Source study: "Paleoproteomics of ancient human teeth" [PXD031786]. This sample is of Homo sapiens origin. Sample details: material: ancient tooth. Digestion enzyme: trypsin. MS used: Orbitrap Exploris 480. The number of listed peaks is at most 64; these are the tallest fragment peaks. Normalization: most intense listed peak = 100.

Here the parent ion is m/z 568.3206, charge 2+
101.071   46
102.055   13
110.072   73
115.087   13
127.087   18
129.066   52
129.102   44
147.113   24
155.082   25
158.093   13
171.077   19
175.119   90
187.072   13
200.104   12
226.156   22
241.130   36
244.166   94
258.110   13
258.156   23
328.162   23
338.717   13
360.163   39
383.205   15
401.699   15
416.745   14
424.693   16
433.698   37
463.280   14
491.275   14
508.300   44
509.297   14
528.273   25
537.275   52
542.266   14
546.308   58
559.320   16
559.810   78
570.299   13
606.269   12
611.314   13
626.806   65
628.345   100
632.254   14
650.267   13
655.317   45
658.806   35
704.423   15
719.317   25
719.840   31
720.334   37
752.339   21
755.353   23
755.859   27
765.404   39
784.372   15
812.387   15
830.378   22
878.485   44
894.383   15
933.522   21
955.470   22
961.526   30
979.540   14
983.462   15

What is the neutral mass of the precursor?
That works out to 1134.627 Da: (m/z − 1.00728) × 2.

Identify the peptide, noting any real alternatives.
- TRLHPVQER 0.95

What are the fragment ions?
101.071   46 Imm-Q
102.055   13 Imm-E
110.072   73 Imm-H
115.087   13 ?
127.087   18 ?
129.066   52 ?
129.102   44 ?
147.113   24 ?
155.082   25 ?
158.093   13 y1-NH3
171.077   19 ?
175.119   90 y1
187.072   13 ?
200.104   12 ?
226.156   22 ?
241.130   36 b2-NH3
244.166   94 ?
258.110   13 ?
258.156   23 b2
328.162   23 ?
338.717   13 ?
360.163   39 ?
383.205   15 y6++
401.699   15 ?
416.745   14 b7++
424.693   16 ?
433.698   37 ?
463.280   14 ?
491.275   14 b4-NH3
508.300   44 b4
509.297   14 ?
528.273   25 ?
537.275   52 ?
542.266   14 ?
546.308   58 ?
559.320   16 parent-H2O++
559.810   78 parent-NH3++
570.299   13 ?
606.269   12 ?
611.314   13 y5-NH3
626.806   65 ?
628.345   100 y5
632.254   14 ?
650.267   13 ?
655.317   45 ?
658.806   35 ?
704.423   15 b6
719.317   25 ?
719.840   31 ?
720.334   37 ?
752.339   21 ?
755.353   23 ?
755.859   27 ?
765.404   39 y6
784.372   15 ?
812.387   15 ?
830.378   22 ?
878.485   44 y7
894.383   15 ?
933.522   21 ?
955.470   22 ?
961.526   30 b8
979.540   14 ?
983.462   15 ?

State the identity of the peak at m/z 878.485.
The m/z 878.485 peak is y7, meaning the last 7 residues (LHPVQER), charge 1+.

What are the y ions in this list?
y1, y5, y6 and y7.